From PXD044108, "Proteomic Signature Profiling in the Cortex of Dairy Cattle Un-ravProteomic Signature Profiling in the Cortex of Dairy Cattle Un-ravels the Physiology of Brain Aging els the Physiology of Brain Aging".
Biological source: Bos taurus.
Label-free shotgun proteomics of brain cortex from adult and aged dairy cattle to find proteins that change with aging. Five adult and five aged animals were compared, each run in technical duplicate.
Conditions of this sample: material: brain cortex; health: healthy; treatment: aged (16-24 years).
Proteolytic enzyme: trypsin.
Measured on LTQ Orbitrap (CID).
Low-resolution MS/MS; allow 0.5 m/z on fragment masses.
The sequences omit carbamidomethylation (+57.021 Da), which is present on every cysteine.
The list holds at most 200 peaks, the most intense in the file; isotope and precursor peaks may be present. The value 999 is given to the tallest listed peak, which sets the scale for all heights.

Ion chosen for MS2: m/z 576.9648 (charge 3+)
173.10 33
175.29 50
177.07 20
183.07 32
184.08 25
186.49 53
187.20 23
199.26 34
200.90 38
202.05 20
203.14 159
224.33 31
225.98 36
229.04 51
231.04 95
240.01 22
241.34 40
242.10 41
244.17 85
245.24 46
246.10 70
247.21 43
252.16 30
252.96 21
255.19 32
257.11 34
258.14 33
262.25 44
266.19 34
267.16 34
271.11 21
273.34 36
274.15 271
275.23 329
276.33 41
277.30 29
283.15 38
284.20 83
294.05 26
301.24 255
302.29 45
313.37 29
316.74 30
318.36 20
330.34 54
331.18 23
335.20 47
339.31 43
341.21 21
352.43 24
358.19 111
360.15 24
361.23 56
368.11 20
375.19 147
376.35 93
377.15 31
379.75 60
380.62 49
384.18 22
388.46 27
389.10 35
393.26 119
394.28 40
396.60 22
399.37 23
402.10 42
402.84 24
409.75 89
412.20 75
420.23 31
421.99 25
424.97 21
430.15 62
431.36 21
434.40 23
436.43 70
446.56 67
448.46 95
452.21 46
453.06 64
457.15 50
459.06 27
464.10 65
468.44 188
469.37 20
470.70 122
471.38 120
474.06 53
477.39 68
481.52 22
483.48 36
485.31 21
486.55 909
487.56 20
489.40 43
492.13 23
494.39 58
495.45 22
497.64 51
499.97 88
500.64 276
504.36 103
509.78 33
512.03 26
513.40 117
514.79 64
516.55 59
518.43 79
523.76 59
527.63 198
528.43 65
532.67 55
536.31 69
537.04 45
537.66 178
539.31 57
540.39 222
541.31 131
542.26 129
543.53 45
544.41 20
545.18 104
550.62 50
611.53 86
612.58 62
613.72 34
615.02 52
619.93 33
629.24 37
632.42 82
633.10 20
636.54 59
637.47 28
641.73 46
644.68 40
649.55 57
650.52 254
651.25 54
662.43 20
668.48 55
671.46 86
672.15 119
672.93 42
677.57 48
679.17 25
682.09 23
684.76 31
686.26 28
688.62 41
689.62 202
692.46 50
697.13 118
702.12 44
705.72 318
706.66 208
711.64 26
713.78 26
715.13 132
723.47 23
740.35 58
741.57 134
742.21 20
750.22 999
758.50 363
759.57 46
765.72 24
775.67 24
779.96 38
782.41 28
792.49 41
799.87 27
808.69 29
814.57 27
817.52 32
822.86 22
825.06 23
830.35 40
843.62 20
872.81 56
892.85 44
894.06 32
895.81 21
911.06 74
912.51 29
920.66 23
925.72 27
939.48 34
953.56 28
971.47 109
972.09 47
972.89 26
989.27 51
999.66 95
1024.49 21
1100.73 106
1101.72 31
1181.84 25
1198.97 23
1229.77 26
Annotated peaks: {"301.24": "y3", "489.40": "y5", "689.62": "y7", "817.52": "y8", "971.47": "y10", "486.55": "y10²⁺", "1100.73": "y11", "650.52": "y13²⁺", "750.22": "y15²⁺", "500.64": "y15³⁺", "231.04": "b2", "758.50": "b7", "912.51": "b9", "715.13": "b14²⁺", "671.46": "y7-H2O", "203.14": "a2", "274.15": "a3", "284.20": "b3-H2O or y3-NH3", "705.72": "y14-H2O²⁺ or b14-H2O²⁺", "759.57": "b7 isotope", "1101.72": "y11 isotope"}
Shortlist:
#1 TEAQAKEPGKEASTPGK (99%)
Formula: C72H121N21O28
Monoisotopic mass: 1727.8690 Da
Mass error: +2.1 ppm
Explained intensity: 34%
Bond coverage: 8 of 16
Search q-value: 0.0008
Precursor neutral mass: 1727.873 Da
Order not shown by the fragments: T1-E2, A3-Q4, A5-K6, P8-G9, E11-A12, S13-T14, P15-K17